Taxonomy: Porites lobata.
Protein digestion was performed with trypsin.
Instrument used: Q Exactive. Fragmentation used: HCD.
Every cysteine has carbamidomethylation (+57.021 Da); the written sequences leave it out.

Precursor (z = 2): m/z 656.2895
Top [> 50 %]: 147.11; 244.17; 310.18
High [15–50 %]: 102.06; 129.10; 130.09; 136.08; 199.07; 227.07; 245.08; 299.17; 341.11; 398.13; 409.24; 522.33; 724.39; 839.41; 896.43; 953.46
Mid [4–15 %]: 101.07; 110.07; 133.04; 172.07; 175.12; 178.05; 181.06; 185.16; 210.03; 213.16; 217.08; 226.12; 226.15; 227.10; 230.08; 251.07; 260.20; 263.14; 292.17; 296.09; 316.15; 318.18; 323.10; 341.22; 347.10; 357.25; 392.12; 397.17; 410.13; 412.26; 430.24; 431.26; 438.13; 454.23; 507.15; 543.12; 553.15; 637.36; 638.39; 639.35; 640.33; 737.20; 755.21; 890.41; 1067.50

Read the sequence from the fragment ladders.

The precursor's neutral mass is 1310.564 Da, given m/z 656.2895 and charge 2+.

The y series is read from the C-terminus and starts from water plus a proton (19.018):
y1 147.11: +128.09 = K
y2 310.18: +163.07 = Y
y3 409.24: +99.06 = V
y4 522.33: +113.09 = L/I
y5 637.36: +115.03 = D
y6 724.39: +87.03 = S
y7 839.41: +115.02 = D
y8 896.43: +57.02 = G
y9 953.46: +57.03 = G
y10 1067.50: +114.04 = N
Mass difference, last y ion to MH+: 244.07 = a gap that could be D + E, or M(+15.99) + P

So far the sequence reads [244.07]NGGDSDLVYK, with masses in place of the unread parts. I and L are not distinguished.

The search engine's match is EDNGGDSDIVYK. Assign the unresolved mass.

- ED: calculated 244.070, observed 244.07
The peptide's calculated mass is 1310.563 Da.

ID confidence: confident
Peak identities: 102.06: a1 | 129.10: y1-H2O | 130.09: y1-NH3 | 136.08: Imm-Y | 147.11: y1 | 172.07: int NG | 185.16: int IV-CO | 213.16: int IV | 217.08: a2 | 227.07: b2-H2O | 230.08: int DN | 245.08: b2 | 263.14: int VY | 292.17: y2-H2O | 310.18: y2 | 316.15: int SDI | 341.11: b3-H2O | 398.13: b4-H2O | 409.24: y3 | 522.33: y4 | 637.36: y5 | 724.39: y6 | 839.41: y7 | 896.43: y8 | 953.46: y9 | 1067.50: y10